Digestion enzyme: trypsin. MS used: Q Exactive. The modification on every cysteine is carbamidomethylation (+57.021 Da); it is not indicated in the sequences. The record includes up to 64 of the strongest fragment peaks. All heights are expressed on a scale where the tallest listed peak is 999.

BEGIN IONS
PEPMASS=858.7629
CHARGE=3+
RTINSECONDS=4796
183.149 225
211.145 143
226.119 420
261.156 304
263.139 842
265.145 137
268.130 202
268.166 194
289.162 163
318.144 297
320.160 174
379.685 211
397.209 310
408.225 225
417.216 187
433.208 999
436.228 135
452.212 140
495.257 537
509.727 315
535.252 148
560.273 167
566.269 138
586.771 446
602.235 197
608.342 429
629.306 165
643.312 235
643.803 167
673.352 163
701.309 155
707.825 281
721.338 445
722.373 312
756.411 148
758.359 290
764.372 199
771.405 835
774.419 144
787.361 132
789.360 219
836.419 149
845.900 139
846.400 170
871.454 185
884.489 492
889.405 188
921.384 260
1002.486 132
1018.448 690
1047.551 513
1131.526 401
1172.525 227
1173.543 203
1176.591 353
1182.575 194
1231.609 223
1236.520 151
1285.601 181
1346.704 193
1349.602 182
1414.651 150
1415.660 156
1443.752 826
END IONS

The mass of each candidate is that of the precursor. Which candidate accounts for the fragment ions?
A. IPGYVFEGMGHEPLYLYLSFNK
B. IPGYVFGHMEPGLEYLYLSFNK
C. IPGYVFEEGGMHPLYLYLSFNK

B - IPGYVFGHMEPGLEYLYLSFNK. Matched fragment ions of the b and y series: 14 for A, 23 for B and 14 for C.

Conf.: 99%
Labelled peaks: 183.15: a2, 211.15: b2, 261.16: y2, 263.14: int. YV, 268.17: b3, 318.14: int. PGY, 320.16: int. GYV, 397.21: int. EPGL, 408.23: y3, 417.22: int. PGYV, 436.23: b8(2+), 495.26: y4, 560.27: int. PGLEY, 566.27: b10(2+), 608.34: y5, 643.31: b12(2+), 673.35: int. PGLEYL, 722.37: y12(2+), 764.37: b14(2+), 771.41: y6, 845.90: b15(2+), 846.40: b15(2+)+i, 871.45: b8, 884.49: y7, 1002.49: b9, 1047.55: y8, 1131.53: b10, 1176.59: y9, 1182.58: y20(2+), 1285.60: b12, 1346.70: y11, 1443.75: y12